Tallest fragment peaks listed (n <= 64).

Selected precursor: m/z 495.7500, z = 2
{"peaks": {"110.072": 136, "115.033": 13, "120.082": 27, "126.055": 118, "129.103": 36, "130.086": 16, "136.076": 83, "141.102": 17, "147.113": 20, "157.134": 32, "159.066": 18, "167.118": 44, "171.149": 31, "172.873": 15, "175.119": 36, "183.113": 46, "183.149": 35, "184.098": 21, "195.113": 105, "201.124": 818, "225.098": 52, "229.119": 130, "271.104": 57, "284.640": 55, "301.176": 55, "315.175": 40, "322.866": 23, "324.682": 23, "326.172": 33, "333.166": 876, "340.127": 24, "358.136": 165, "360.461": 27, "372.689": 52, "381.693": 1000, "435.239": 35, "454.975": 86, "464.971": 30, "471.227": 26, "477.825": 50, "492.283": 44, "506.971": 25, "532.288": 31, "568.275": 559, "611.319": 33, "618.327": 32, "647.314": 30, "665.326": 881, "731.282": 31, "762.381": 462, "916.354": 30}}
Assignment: DLPPPISHD
Certainty: 99%
Molecular formula: C44H67N11O15
Monoisotopic mass: 989.4818 Da
Matched intensity: 84%
Bonds covered: 5 of 8
Protein match: Synaptotagmin-17 (SYT17, Q9BSW7)
Protein positions: 210-218
Organism: Homo sapiens
Observed mass: 989.485 Da
Peak assignments: y2 +HD at 271.104, y3 +S at 358.136, y5 +PI at 568.275, y5++ at 284.640, y6 +P at 665.326, y6++ at 333.166, y7 +P at 762.381, y7++ at 381.693, b2 +DL at 229.119, b3 +P at 326.172, y3-H2O at 340.127, y6-H2O at 647.314, y7-H2O++ at 372.689, a2 at 201.124, internal PP-CO at 167.118, internal PP at 195.113, internal SH at 225.098, internal PISH at 435.239, internal PPPIS at 492.283, internal PPISH at 532.288, imm. H at 110.072

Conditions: Sample: Homo sapiens. The spectra were recorded with HCD fragmentation.